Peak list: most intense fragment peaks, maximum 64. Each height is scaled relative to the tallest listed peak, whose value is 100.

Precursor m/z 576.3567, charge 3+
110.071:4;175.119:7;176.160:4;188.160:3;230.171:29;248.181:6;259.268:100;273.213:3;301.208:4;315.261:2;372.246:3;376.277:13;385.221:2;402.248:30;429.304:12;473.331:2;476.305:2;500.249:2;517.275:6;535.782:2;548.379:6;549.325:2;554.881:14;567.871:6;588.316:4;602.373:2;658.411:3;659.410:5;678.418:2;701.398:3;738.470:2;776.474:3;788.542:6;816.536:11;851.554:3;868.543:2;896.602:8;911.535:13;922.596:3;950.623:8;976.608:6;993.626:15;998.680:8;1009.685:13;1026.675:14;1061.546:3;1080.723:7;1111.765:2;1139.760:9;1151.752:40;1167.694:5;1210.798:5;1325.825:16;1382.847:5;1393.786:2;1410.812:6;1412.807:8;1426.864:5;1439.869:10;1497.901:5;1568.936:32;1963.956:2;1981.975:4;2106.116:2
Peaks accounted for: 175.119 (y(1)); 230.171 (tag ion); 273.213 (a(1)); 301.208 (b(1)); 372.246 (b(2)); 385.221 (y(4)-17); 402.248 (y(4)); 500.249 (y(5)-17); 517.275 (y(5)); 588.316 (y(6)); 678.418 (y(11)(2+)); 701.398 (y(7)); 788.542 (a(4)); 816.536 (b(4)); 911.535 (y(9)); 998.680 (a(6)); 1026.675 (b(6)); 1111.765 (a(7)); 1139.760 (b(7)); 1210.798 (b(8)); 1325.825 (b(9)); 1382.847 (b(10)); 1426.864 (y(12)); 1439.869 (b(11))
Call: [+229.1629]-AASK[+229.1629]PIIADGGIR
Est. probability: 99%
Elemental formula: C71[13C]8H137N19[15N]2O21
Source protein: GMP reductase (guaC, O05269)
Protein's organism: Bacillus subtilis
Observed mass: 1726.048 Da
Order taken from the database: S3-K4, P5-I6

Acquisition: The sample is from Bacillus subtilis PY79. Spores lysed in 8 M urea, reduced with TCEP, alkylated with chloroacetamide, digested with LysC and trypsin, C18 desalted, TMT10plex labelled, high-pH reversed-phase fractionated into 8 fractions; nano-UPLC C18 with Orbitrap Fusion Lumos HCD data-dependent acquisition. Proteins were proteolysed with trypsin.